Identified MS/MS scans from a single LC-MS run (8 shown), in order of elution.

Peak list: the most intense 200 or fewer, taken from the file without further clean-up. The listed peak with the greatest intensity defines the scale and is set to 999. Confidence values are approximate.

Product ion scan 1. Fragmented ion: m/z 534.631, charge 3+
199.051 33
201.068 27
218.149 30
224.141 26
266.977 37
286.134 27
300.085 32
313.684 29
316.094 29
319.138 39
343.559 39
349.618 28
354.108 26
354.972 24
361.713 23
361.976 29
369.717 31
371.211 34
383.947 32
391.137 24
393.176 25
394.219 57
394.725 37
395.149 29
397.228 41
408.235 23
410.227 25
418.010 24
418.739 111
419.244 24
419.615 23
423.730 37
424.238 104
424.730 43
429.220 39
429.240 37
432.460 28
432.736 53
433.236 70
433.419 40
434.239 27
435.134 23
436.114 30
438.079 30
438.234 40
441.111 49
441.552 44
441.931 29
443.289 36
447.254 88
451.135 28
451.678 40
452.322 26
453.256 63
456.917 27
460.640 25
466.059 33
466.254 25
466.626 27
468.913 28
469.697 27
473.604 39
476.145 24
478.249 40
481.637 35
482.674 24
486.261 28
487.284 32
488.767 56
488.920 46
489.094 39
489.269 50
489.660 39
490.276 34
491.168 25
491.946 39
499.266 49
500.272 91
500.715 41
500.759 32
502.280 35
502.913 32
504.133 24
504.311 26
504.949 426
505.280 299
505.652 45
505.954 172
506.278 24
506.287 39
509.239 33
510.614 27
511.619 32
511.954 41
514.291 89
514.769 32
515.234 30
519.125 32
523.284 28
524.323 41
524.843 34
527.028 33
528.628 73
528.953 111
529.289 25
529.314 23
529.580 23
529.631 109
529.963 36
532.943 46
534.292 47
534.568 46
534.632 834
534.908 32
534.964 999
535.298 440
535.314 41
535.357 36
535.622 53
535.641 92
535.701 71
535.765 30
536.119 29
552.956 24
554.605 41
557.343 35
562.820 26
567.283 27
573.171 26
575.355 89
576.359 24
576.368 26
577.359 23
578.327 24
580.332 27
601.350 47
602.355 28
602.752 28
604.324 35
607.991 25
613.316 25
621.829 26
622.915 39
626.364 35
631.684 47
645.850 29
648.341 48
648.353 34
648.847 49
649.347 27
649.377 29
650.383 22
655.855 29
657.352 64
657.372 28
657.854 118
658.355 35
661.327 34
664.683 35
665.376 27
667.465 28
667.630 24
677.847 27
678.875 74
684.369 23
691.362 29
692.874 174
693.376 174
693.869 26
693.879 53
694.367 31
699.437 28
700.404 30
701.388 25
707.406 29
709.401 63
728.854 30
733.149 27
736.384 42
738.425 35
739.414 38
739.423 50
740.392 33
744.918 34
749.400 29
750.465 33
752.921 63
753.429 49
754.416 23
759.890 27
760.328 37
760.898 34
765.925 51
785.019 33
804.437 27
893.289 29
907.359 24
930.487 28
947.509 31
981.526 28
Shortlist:
  PSARTLTHYKSAAKA, probability 99%
Share of listed intensity explained: 39%
Precursor neutral mass: 1600.871 Da
Ion assignments: y2 = 218.149, b6++ = 313.684, y7++ = 369.717, b4-H2O = 394.219, b8-H2O++ = 423.730, y5-H2O = 429.240, b8++ = 432.736, y8++ = 438.234, y5 = 447.254, y9++ = 488.767, y9++ iso1 = 489.269, y14+++ = 502.280, parent-H2O+++ = 528.628, parent-NH3+++ = 528.953, parent-NH3+++ iso1 = 529.289, parent+++ = 534.632, parent+++ iso1 = 534.964, parent+++ iso2 = 535.298, y6-H2O = 557.343, y6 = 575.355, y6 iso1 = 576.359, b10++ = 578.327, b11-NH3++ = 613.316, b11++ = 621.829, b6 = 626.364, b12-H2O++ = 648.341, b12-NH3++ = 648.847, b12-NH3++ iso1 = 649.347, b12++ = 657.352, y12-NH3++ = 665.376, b13-NH3++ = 684.369, b13++ = 692.874, b13++ iso1 = 693.376, b13++ iso2 = 693.879, y13-H2O++ = 700.404, y13++ = 709.401, y7 = 738.425, y14++ = 752.921, y14++ iso1 = 753.429

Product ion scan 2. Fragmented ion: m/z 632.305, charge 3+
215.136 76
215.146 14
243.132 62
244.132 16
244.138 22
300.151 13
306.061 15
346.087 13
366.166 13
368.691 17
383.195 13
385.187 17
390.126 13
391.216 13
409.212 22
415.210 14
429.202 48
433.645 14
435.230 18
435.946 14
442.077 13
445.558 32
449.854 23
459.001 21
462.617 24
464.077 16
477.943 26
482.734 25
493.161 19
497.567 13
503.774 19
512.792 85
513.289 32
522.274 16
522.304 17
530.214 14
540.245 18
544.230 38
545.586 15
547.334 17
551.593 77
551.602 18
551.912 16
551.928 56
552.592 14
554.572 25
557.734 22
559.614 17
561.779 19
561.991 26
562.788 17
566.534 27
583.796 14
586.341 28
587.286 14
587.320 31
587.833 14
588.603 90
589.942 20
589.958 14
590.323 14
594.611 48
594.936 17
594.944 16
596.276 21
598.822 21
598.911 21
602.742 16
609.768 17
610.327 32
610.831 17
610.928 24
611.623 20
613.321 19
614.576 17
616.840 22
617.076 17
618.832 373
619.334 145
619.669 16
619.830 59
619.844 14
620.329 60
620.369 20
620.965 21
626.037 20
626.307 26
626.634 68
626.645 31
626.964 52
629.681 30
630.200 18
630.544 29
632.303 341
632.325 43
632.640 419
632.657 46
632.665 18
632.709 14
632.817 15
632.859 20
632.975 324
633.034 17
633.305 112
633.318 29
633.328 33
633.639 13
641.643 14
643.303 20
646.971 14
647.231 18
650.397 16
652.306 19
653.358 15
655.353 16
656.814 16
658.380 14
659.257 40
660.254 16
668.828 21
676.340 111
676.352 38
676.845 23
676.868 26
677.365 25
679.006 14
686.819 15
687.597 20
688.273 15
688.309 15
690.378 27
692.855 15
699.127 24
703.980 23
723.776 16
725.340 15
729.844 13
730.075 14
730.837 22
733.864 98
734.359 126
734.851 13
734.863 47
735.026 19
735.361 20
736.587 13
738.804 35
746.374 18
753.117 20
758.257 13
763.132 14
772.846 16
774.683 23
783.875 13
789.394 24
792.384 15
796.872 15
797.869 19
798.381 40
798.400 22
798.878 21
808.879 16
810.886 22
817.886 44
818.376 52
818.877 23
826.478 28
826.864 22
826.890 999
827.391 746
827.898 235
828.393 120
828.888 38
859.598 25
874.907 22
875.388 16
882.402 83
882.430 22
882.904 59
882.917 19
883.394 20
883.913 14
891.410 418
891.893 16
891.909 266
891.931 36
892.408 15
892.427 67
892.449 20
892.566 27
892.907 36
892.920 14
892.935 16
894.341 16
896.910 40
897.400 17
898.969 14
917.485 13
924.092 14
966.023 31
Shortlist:
  LEGEDDPDRSMKLSFR, probability 99%
Share of listed intensity explained: 63%
Precursor neutral mass: 1893.893 Da
Ion assignments: a2 = 215.136, b2 = 243.132, b2 iso1 = 244.138, b3 = 300.151, y6++ = 391.216, y3 = 409.212, b4 = 429.202, y8-H2O++ = 503.774, y8++ = 512.792, y8++ iso1 = 513.289, y4 = 522.304, b5 = 544.230, y14+++ = 551.593, y14+++ iso1 = 551.928, b10++ = 557.734, y9-NH3++ = 561.779, y15+++ = 594.611, y15+++ iso1 = 594.944, y10-NH3++ = 610.327, y10-NH3++ iso1 = 610.831, y10++ = 618.832, y10++ iso1 = 619.334, parent-H2O+++ = 626.307, parent-NH3+++ = 626.634, parent-H2O+++ iso1 = 626.645, parent-NH3+++ iso1 = 626.964, parent+++ = 632.303, parent+++ iso1 = 632.640, y5 = 650.397, b6 = 659.257, b6 iso1 = 660.254, y11++ = 676.340, y11++ iso1 = 676.845, y12-NH3++ = 725.340, y12++ = 733.864, y12++ iso1 = 734.359, b13-H2O++ = 734.851, y12++ iso2 = 734.863, y12++ iso3 = 735.361, y13++ = 798.381, y13++ iso1 = 798.878, y14-H2O++ = 817.886, y14-NH3++ = 818.376, y14-NH3++ iso1 = 818.877, y14++ = 826.890, y14++ iso1 = 827.391, y14++ iso2 = 827.898, y14++ iso3 = 828.393, y15-H2O++ = 882.402, y15-H2O++ iso1 = 882.904, y15++ = 891.410, y15++ iso1 = 891.909, y15++ iso2 = 892.408

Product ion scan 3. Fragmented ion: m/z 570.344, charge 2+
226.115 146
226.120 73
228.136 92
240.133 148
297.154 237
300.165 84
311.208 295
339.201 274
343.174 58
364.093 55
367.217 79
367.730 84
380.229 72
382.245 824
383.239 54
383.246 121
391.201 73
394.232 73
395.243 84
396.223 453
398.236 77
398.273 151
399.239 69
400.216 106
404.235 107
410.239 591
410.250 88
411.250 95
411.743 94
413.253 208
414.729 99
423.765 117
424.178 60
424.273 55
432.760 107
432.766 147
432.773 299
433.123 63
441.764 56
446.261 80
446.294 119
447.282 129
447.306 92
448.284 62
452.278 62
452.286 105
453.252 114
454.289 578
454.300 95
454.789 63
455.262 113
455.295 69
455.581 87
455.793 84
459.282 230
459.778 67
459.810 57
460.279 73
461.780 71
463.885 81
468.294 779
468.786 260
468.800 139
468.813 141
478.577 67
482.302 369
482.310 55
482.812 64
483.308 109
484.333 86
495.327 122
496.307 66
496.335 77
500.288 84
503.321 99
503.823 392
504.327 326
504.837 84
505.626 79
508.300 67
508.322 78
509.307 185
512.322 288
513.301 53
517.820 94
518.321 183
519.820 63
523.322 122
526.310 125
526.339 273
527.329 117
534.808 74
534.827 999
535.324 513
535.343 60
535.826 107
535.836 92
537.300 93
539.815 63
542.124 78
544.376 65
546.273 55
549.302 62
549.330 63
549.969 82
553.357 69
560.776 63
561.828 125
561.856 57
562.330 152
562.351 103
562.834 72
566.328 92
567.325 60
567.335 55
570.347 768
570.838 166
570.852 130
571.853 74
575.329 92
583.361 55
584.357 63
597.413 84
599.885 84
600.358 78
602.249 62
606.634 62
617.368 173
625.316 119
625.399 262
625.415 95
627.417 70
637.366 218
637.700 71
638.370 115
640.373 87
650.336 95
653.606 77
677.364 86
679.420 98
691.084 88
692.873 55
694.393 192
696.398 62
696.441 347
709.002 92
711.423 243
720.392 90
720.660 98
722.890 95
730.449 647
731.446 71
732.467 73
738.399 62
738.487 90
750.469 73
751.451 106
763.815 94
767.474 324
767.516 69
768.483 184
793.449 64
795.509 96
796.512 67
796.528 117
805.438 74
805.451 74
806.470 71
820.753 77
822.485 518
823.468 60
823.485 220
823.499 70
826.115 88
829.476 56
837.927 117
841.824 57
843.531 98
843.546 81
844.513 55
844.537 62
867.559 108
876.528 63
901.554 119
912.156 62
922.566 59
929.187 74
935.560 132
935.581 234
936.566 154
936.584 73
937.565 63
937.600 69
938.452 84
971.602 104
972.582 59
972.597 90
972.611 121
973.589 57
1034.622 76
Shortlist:
  APAGILNGKLVS, probability 99%
Share of listed intensity explained: 38%
Precursor neutral mass: 1138.673 Da
Ion assignments: int. PAG = 226.120, b3 = 240.133, b4 = 297.154, int. NGK = 300.165, int. PAGI = 339.201, a5 = 382.245, a5 iso1 = 383.246, int. GKLV = 398.273, b5 = 410.239, b9++ = 411.743, int. LNGK = 413.253, y4 = 446.294, int. PAGIL = 452.286, b10-H2O++ = 459.282, b10++ = 468.294, b10++ iso1 = 468.800, a6 = 495.327, a6 iso1 = 496.335, y5 = 503.321, b11-NH3++ = 509.307, b11++ = 517.820, b6 = 523.322, y11-NH3++ = 526.310, y11++ = 534.827, y11++ iso1 = 535.324, y11++ iso2 = 535.826, parent-NH3++ = 561.828, parent-NH3++ iso1 = 562.330, parent-NH3++ iso2 = 562.834, int. PAGILN = 566.328, int. PAGILN iso1 = 567.335, y6 = 617.368, b7 = 637.366, b7 iso1 = 638.370, b8-NH3 = 677.364, b8 = 694.393, y7 = 730.449, y7 iso1 = 731.446, b9-NH3 = 805.451, b9 = 822.485, b9 iso1 = 823.485, y8 = 843.531, y8 iso1 = 844.537, b10 = 935.560, b10 iso1 = 936.566, b10 iso2 = 937.565, y10 = 971.602, y10 iso1 = 972.597, y10 iso1 = 972.611, b11 = 1034.622

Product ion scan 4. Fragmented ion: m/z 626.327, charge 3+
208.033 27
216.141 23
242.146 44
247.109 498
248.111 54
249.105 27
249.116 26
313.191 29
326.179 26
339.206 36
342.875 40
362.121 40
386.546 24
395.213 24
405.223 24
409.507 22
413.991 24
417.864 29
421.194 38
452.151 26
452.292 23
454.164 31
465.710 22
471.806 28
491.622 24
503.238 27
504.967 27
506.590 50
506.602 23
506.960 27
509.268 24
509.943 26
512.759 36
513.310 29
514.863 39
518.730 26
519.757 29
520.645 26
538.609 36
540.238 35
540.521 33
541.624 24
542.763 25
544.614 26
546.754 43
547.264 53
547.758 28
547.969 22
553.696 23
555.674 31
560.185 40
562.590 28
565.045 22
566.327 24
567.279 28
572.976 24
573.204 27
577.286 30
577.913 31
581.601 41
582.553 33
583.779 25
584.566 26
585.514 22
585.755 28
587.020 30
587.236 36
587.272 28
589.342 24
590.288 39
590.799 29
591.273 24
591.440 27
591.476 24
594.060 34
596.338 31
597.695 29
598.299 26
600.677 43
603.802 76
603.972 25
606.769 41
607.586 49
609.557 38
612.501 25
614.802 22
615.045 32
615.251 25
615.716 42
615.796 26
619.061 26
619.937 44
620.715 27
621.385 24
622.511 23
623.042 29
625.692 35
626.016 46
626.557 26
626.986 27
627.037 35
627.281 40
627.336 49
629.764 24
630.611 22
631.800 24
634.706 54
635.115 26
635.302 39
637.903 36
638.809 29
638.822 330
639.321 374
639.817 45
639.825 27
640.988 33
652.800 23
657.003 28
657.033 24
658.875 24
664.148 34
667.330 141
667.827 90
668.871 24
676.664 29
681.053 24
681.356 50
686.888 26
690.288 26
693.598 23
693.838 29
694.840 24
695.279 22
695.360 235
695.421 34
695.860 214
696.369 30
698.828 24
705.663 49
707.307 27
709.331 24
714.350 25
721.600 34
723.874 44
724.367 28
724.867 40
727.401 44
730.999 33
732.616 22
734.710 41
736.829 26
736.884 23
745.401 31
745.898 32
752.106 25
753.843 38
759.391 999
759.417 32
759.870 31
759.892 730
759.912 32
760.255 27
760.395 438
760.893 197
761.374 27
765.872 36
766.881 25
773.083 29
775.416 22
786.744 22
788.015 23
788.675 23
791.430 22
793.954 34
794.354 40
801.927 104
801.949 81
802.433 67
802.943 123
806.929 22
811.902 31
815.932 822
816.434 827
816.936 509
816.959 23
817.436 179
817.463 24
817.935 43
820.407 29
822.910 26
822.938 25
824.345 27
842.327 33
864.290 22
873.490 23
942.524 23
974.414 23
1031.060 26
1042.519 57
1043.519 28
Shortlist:
  LQPLHGEESRADIAIPM, probability 90%
Share of listed intensity explained: 46%
Precursor neutral mass: 1875.959 Da
Ion assignments: b2 = 242.146, y2 = 247.109, y2 iso1 = 248.111, b3 = 339.206, int. PLHG = 405.223, b4 = 452.292, b5 = 589.342, b12++ = 667.330, b12++ iso1 = 667.827, b13++ = 723.874, b14++ = 759.391, b14++ iso1 = 759.892, b14++ iso2 = 760.395, b14++ iso3 = 760.893, y14-NH3++ = 761.374, b7 = 775.416, b15-H2O++ = 806.929, b15++ = 815.932, b15++ iso1 = 816.434, b15++ iso2 = 816.936, b15++ iso3 = 817.436

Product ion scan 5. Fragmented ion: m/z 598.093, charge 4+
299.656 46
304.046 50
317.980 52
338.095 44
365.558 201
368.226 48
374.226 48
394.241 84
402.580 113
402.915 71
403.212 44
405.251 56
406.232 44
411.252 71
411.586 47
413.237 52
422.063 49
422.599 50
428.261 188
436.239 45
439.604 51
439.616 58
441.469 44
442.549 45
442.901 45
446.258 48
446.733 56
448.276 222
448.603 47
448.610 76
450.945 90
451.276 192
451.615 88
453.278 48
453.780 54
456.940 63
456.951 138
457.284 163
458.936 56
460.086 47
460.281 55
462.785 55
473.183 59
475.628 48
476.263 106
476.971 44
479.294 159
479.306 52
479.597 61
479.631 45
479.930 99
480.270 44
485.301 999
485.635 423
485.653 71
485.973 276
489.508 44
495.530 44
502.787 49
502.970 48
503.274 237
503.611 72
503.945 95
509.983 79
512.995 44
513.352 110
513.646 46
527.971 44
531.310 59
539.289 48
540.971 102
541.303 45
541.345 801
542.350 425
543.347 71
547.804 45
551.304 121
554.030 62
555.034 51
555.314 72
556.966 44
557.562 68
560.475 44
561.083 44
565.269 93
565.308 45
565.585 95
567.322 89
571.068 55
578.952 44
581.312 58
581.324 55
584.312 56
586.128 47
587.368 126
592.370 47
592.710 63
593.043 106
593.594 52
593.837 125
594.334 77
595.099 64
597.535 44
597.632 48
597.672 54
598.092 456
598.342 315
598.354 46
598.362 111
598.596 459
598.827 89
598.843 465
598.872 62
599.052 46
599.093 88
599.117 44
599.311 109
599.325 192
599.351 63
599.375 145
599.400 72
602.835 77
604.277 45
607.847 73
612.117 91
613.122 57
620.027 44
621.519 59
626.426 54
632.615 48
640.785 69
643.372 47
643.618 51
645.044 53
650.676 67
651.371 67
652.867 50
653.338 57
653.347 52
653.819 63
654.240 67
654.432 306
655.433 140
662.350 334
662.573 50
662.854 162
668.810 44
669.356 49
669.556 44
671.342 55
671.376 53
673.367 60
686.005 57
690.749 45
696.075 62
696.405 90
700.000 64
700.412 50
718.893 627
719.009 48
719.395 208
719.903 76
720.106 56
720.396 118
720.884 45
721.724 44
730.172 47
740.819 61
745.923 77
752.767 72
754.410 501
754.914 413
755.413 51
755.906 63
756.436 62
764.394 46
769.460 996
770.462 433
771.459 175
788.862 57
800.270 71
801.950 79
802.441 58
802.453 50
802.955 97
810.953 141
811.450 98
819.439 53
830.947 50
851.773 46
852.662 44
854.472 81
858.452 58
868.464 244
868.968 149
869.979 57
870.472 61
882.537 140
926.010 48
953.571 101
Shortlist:
  RLTGLLDLALEKDYVRTKVAD, probability 99%
Share of listed intensity explained: 47%
Precursor neutral mass: 2388.343 Da
Ion assignments: int. LDLA = 413.237, b4 = 428.261, y8++ = 476.263, y12+++ = 479.597, y12+++ iso1 = 479.930, y12+++ iso2 = 480.270, y13+++ = 503.274, y13+++ iso1 = 503.611, y13+++ iso2 = 503.945, a5 = 513.352, y14+++ = 540.971, y14+++ iso1 = 541.303, b5 = 541.345, b5 iso1 = 542.350, parent-H2O++++ = 593.594, parent-NH3++++ = 593.837, parent++++ = 598.092, parent++++ iso1 = 598.342, parent++++ iso2 = 598.596, parent++++ iso3 = 598.843, y11-H2O++ = 653.347, b6 = 654.432, b6 iso1 = 655.433, y11++ = 662.350, y11++ iso1 = 662.854, y6-H2O = 671.376, b18+++ = 696.075, b18+++ iso1 = 696.405, y12++ = 718.893, y12++ iso1 = 719.395, y12++ iso2 = 719.903, b20+++ = 752.767, y13++ = 754.410, y13++ iso1 = 754.914, y13++ iso2 = 755.413, b7 = 769.460, b7 iso1 = 770.462, b7 iso2 = 771.459, y14-H2O++ = 801.950, y14-NH3++ = 802.441, y14-H2O++ iso1 = 802.453, y14-H2O++ iso2 = 802.955, y14++ = 810.953, y14++ iso1 = 811.450, y15++ = 868.464, y15++ iso1 = 868.968, b8 = 882.537, b9 = 953.571

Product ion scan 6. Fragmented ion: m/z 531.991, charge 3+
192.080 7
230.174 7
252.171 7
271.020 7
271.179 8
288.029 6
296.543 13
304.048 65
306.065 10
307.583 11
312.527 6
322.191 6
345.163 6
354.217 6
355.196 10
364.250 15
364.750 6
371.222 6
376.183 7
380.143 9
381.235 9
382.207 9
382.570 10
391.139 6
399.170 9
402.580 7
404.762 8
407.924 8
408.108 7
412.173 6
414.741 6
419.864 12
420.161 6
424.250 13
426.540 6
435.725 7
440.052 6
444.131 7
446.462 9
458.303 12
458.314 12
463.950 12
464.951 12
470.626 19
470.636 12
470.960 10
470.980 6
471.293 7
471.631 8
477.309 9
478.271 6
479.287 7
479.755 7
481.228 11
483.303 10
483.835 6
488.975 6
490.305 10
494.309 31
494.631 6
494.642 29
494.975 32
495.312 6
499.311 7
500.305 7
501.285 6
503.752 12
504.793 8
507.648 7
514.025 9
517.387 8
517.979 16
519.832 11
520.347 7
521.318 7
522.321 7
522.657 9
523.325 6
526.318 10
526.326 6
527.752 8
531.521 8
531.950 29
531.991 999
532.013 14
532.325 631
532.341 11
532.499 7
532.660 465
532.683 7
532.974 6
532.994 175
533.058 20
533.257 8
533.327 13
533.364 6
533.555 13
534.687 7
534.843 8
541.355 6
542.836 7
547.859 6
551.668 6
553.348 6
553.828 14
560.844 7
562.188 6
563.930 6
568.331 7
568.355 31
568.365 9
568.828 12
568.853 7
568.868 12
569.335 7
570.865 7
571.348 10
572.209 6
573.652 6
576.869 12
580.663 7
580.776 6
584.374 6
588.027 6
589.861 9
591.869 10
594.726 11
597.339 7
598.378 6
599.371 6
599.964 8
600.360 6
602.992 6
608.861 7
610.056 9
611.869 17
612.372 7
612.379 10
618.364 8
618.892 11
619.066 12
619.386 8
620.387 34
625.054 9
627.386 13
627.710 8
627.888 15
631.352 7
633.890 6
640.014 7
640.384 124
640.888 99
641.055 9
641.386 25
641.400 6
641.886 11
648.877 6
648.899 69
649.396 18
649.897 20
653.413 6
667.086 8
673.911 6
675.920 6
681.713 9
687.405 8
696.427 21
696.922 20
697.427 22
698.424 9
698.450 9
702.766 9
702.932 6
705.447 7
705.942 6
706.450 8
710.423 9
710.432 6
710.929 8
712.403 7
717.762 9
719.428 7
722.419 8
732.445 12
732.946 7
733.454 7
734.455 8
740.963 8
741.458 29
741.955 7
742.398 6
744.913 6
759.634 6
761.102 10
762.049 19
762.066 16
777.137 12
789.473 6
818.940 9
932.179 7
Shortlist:
  [+42.0106]-AALGSPARTLRGLLR, probability 99%
Share of listed intensity explained: 69%
Precursor neutral mass: 1592.951 Da
Ion assignments: y2-NH3 = 271.179, b4 = 355.196, y6++ = 364.250, y6++ iso1 = 364.750, y4 = 458.303, y13+++ = 470.626, y13+++ iso1 = 470.960, y13+++ iso2 = 471.293, y13+++ iso3 = 471.631, y14+++ = 494.309, y14+++ iso1 = 494.642, y14+++ iso2 = 494.975, y14+++ iso3 = 495.312, y9-NH3++ = 519.832, parent-NH3+++ = 526.318, parent+++ = 531.991, parent+++ iso1 = 532.325, parent+++ iso2 = 532.660, parent+++ iso3 = 532.994, y10-NH3++ = 568.355, b11++ = 568.828, y10-NH3++ iso1 = 568.853, b11++ iso1 = 569.335, y10++ = 576.869, b12++ = 597.339, y11-NH3++ = 611.869, y11-NH3++ iso1 = 612.372, y11++ = 620.387, y12-NH3++ = 640.384, y12-NH3++ iso1 = 640.888, y12-NH3++ iso2 = 641.386, y12-NH3++ iso3 = 641.886, y12++ = 648.899, y12++ iso1 = 649.396, y12++ iso2 = 649.897, y13-H2O++ = 696.427, y13-H2O++ iso1 = 696.922, y13-H2O++ iso2 = 697.427, y13++ = 705.447, b14++ = 710.423, b14++ iso1 = 710.929, y14-NH3++ = 732.445, y14-NH3++ iso1 = 732.946, y14-NH3++ iso2 = 733.454, y14++ = 740.963

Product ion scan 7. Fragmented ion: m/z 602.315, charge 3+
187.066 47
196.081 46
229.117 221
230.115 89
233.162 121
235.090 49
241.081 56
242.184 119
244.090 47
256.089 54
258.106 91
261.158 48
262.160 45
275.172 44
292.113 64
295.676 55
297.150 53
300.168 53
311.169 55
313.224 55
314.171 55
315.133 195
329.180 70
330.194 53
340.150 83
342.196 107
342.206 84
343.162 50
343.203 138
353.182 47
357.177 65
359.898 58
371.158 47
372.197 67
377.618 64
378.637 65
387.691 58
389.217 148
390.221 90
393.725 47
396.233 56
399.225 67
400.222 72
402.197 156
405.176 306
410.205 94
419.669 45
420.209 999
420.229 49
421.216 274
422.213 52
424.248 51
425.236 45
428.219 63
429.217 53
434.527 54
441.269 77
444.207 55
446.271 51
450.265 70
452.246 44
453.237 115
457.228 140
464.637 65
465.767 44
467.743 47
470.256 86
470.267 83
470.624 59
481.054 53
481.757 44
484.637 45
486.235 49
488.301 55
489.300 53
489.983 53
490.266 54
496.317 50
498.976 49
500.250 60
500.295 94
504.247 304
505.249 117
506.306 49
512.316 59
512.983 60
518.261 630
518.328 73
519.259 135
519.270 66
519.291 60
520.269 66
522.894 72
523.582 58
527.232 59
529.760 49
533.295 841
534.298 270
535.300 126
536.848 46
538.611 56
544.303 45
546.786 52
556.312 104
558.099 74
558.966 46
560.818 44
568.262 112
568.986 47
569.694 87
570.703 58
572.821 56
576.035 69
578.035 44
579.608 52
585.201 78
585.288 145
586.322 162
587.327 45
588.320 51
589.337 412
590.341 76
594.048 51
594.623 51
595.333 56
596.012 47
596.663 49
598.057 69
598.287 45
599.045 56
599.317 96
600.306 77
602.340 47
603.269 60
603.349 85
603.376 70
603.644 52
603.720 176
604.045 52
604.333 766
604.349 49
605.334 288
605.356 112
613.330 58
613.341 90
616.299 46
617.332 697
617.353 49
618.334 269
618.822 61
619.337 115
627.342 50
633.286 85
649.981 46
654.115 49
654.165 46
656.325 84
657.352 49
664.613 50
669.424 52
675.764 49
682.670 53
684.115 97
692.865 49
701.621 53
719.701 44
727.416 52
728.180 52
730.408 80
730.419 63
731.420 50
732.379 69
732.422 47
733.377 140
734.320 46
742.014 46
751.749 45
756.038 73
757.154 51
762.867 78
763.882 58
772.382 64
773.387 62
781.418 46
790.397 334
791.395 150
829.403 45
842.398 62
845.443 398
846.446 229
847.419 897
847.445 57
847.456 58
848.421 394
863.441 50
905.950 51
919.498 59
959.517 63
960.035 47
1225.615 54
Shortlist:
  IFQEVIDLGGEAIKGSE, probability 99%
Share of listed intensity explained: 55%
Precursor neutral mass: 1803.923 Da
Ion assignments: a2 = 233.162, y2 = 235.090, b2 = 261.158, y3 = 292.113, int. AIK = 313.224, int. EAI = 314.171, int. GGEA = 315.133, int. EVI = 342.206, int. DLGG = 343.162, int. QEV = 357.177, b3-NH3 = 372.197, b3 = 389.217, int. IDLG = 399.225, y4-H2O = 402.197, int. FQE = 405.176, y4 = 420.209, y4 iso1 = 421.216, int. VIDL = 441.269, int. EVID = 457.228, a4 = 490.266, b4-H2O = 500.250, int. FQEV = 504.247, int. FQEV iso1 = 505.249, b4 = 518.261, y11-NH3++ = 529.760, y5 = 533.295, y5 iso1 = 534.298, y5 iso2 = 535.300, y6-H2O = 586.322, y6-H2O iso1 = 587.327, a5 = 589.337, a5 iso1 = 590.341, b5-H2O = 599.317, b5-NH3 = 600.306, y6 = 604.333, y6 iso1 = 605.334, b5 = 617.332, b5 iso1 = 618.334, b5 iso2 = 619.337, b6 = 730.408, y7 = 733.377, y8-H2O = 772.382, y8-H2O iso1 = 773.387, y8 = 790.397, y8 iso1 = 791.395, y9-H2O = 829.403, b7 = 845.443, b7 iso1 = 846.446, y9 = 847.419, b7 iso2 = 847.445, b7 iso2 = 847.456, y9 iso1 = 848.421

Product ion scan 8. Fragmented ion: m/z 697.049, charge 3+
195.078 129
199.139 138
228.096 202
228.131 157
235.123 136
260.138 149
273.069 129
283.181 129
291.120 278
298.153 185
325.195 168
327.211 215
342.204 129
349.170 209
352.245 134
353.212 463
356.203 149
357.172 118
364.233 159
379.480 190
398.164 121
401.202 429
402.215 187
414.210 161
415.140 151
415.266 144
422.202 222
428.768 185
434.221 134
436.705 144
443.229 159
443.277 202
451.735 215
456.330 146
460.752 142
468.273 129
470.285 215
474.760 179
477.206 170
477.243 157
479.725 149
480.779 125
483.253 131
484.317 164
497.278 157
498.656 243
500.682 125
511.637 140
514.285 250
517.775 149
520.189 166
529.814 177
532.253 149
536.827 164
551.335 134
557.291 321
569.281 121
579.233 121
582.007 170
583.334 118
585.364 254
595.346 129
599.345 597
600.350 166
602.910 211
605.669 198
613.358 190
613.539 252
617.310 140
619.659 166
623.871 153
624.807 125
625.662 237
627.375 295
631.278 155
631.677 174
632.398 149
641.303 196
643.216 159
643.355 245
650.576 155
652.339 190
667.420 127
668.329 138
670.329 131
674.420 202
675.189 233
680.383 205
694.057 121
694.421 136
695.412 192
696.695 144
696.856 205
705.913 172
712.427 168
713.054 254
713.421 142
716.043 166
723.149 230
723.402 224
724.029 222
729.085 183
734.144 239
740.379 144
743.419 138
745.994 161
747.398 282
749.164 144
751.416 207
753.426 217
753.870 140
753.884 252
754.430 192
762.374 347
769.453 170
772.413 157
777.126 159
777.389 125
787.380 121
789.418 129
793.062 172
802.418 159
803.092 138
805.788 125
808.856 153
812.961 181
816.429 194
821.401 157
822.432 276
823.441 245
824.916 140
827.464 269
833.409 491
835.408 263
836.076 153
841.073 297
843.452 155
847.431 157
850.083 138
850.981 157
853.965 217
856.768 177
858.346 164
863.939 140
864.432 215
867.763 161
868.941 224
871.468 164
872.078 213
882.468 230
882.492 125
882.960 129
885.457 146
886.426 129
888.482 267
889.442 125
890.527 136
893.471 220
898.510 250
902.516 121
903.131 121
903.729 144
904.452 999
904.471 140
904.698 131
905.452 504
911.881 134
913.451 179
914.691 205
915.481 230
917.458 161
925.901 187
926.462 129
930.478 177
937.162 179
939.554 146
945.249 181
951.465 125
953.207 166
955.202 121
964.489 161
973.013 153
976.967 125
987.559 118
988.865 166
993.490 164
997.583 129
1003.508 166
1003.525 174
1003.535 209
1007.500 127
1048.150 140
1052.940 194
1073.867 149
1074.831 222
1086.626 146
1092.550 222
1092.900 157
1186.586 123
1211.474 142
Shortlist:
  VVTAIDLLNFVAAREQTQT, probability 90%
Share of listed intensity explained: 13%
Precursor neutral mass: 2088.125 Da
Ion assignments: y3 = 349.170, b4-H2O = 353.212, b5 = 484.317, b6 = 599.345, b6 iso1 = 600.350, b7-H2O = 694.421, b7 = 712.427, y6 = 762.374, y7 = 833.409, y8-H2O = 886.426, y8 = 904.452, y8 iso1 = 905.452, b9 = 939.554, y9 = 1003.508, b10 = 1086.626

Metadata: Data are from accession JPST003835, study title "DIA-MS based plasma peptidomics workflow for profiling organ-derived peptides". The sample was taken from Mus musculus. Sample details: material: pancreas; extract: endogenous peptide extract. Protease treatment was omitted before the peptides were measured. Measured on timsTOF HT.